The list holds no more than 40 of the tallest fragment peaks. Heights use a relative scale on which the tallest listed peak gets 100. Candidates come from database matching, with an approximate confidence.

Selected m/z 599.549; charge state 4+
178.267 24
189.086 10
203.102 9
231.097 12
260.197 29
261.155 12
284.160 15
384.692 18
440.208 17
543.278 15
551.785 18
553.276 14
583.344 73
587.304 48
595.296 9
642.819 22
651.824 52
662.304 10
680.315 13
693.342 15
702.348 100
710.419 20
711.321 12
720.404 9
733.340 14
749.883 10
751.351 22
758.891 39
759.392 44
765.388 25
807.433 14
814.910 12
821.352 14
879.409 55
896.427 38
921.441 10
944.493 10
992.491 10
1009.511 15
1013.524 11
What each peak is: 260.197 is y2 | 583.344 is y5 | 720.404 is y6 | 807.433 is y7 | 944.493 is y8 | 551.785 is y10^2+ | 587.304 is y11^2+ | 651.824 is y12^2+ | 702.348 is y13^2+ | 758.891 is y14^2+ | 680.315 is b6 | 751.351 is b7 | 879.409 is b8 | 440.208 is b8^2+ | 992.491 is b9 | 642.819 is y12-H2O^2+ | 693.342 is y13-H2O^2+ | 749.883 is y14-H2O^2+ | 662.304 is b6-H2O | 733.340 is b7-H2O | 595.296 is prec-NH3^4+ | 189.086 is int. TS | 203.102 is int. TE-CO | 231.097 is int. TE | 759.392 is y14^2+ 13C
Best match: APHWTSAQLTEASAHSHPPEIK
How sure: 99%
Modified residues: none
Chemical formula: C106H159N31O33
Protein: Microtubule-associated protein (MAP2, A0A8I5R684)
Precursor neutral mass: 2394.167 Da
Stretches of unproven order: A1-S6, S13-A14, P18-E20, I21-K22

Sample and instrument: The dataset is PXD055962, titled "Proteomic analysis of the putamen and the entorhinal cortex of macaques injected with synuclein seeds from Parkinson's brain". Peptides were produced with trypsin as the protease. Acquired on Orbitrap Fusion Lumos with HCD.